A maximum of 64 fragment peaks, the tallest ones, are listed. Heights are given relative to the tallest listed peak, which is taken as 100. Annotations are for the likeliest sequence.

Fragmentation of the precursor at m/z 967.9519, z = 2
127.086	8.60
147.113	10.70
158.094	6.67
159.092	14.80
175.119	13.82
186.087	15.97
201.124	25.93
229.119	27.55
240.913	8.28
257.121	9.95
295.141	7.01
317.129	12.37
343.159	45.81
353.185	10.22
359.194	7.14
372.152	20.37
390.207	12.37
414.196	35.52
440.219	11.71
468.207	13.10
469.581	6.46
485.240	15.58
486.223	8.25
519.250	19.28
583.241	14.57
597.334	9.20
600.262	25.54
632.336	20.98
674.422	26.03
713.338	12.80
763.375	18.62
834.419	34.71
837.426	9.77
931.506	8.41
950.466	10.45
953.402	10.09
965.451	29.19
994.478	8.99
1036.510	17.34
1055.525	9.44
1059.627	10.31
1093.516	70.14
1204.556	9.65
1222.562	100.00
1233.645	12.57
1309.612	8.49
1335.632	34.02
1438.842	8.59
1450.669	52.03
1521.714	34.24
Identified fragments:
y12+	1222.562
y11+	1093.516
y14+	1450.669
b3+	343.159
b4+	414.196
y8+	834.419
y15+	1521.714
y13+	1335.632
y9+	965.451
b2+	229.119
a2+	201.124
b6+	600.262
y6+	632.336
internal NAAD	372.152
y5+	519.250
y7+	763.375
y10+	1036.510
internal NA	186.087
b5+	485.240
b6-NH3+	583.241
y1+	175.119
b5-NH3+	468.207
b7+	713.338
y4+	390.207
b10-NH3+	953.402
y12-H2O+	1204.556
y1-NH3+	158.094
Likeliest peptide: DLNAADIEGAMAMIEGSAR
Match confidence: almost certain, 99%
PTMs: none
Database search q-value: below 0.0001
Precursor neutral mass: 1933.889 Da
Residues whose order the peaks leave open: D1-L2, G16-A18

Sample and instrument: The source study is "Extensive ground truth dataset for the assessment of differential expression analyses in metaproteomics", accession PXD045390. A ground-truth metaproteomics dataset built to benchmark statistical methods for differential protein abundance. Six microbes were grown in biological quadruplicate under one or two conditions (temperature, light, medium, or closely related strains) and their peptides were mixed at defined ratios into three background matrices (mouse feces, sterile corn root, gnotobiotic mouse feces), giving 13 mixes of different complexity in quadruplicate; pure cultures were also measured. Digestion protease: trypsin. Instrument used: Orbitrap Exploris 480. Fragmentation used: HCD.